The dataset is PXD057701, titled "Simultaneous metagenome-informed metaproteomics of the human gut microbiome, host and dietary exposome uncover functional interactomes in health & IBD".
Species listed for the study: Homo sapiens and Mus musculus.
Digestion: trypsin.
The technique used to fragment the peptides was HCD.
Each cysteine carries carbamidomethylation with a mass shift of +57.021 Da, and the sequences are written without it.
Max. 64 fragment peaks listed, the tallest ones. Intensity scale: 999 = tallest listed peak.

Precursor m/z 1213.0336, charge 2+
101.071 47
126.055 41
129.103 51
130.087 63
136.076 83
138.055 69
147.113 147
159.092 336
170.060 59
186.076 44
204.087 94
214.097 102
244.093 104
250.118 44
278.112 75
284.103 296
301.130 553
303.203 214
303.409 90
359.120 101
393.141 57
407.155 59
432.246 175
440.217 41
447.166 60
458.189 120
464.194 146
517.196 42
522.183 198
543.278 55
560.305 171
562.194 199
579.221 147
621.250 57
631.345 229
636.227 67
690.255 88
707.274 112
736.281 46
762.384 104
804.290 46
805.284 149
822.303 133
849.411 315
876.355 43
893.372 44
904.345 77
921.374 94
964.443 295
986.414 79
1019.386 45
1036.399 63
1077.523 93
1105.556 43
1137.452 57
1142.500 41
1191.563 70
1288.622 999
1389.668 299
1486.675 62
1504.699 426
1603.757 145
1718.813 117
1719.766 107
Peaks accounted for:
| m/z | ion |
|---|---|
| 147.113 | y1 +K |
| 303.203 | y3 +GV |
| 432.246 | y4 +E |
| 560.305 | y5 +Q |
| 631.345 | y6 +A |
| 762.384 | y7 +M |
| 849.411 | y8 +S |
| 964.443 | y9 +D |
| 1077.523 | y10 +L |
| 1191.563 | y11 +N |
| 1288.622 | y12 +P |
| 1389.668 | y13 +T |
| 1504.699 | y14 +D |
| 1603.757 | y15 +V |
| 1718.813 | y16 +D |
| 301.130 | b2 +WN |
| 464.194 | b3 +Y |
| 579.221 | b4 +D |
| 707.274 | b5 +Q |
| 822.303 | b6 +D |
| 921.374 | b7 +V |
| 1036.399 | b8 +D |
| 1137.452 | b9 +T |
| 129.103 | y1-H2O |
| 130.087 | y1-NH3 |
| 543.278 | y5-NH3 |
| 1486.675 | y14-H2O |
| 284.103 | b2-NH3 |
| 447.166 | b3-NH3 |
| 562.194 | b4-NH3 |
| 690.255 | b5-NH3 |
| 804.290 | b6-H2O |
| 805.284 | b6-NH3 |
| 904.345 | b7-NH3 |
| 1019.386 | b8-NH3 |
| 244.093 | int(DQ) |
| 250.118 | int(NY-CO) |
| 278.112 | int(NY) |
| 359.120 | int(DQD) |
| 393.141 | int(NYD) |
| 407.155 | int(YDQ) |
| 440.217 | int(PNLD) |
| 458.189 | int(DQDV) |
| 522.183 | int(YDQD) |
| 101.071 | Imm-Q |
| 136.076 | Imm-Y |
| 159.092 | Imm-W |
Shortlist:
1. WNYDQDVDTPNLDSMAQEGVK 99%
Modified residues: none
Elemental formula: C103H153N27O39S
Precursor error: -0.5 ppm
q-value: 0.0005
Taxon: Mus musculus
Observed mass: 2424.053 Da
Residues the ladder does not order: W1-N2, G19-V20